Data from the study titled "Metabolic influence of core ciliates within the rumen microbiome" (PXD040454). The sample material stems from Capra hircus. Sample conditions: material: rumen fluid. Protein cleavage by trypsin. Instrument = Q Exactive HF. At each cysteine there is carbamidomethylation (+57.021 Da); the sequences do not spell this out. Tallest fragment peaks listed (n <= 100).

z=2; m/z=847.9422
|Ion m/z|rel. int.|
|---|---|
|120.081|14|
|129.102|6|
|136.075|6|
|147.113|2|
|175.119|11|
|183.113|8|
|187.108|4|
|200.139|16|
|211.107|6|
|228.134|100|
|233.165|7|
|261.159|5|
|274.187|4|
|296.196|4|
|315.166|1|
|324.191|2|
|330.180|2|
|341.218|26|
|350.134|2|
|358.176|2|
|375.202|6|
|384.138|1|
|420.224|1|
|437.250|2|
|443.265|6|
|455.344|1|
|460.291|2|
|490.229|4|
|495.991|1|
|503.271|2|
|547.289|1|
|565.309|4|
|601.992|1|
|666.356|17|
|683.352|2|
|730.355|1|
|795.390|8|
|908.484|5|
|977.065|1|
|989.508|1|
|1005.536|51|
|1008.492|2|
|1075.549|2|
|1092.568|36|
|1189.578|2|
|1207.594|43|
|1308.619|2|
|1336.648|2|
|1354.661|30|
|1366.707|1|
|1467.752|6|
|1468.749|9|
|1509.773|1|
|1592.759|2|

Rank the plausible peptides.
INLFDSPLETQYVR
Certainty: 99%

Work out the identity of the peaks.
175.119 = y1; 274.187 = y2; 437.250 = y3; 565.309 = y4; 666.356 = y5; 908.484 = y7; 1005.536 = y8; 503.271 = y8^2; 1092.568 = y9; 1207.594 = y10; 1354.661 = y11; 1467.752 = y12; 228.134 = b2; 341.218 = b3; 420.224 = y3-NH3; 1075.549 = y9-NH3; 1189.578 = y10-H2O; 1336.648 = y11-H2O; 211.107 = b2-NH3; 324.191 = b3-NH3; 200.139 = a2; 233.165 = internal-LF-CO; 261.159 = internal-LF; 350.134 = internal-FDS; 375.202 = internal-NLF; 490.229 = internal-NLFD; 120.081 = F immonium; 136.075 = Y immonium; 1468.749 = y12 M+1

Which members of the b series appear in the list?
b2 and b3.

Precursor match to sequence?
Theory gives m/z 847.9410; the error is then +1.4 ppm.

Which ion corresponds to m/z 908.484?
Identity of m/z 908.484: y7 - the last 7 residues (LETQYVR), charge 1+.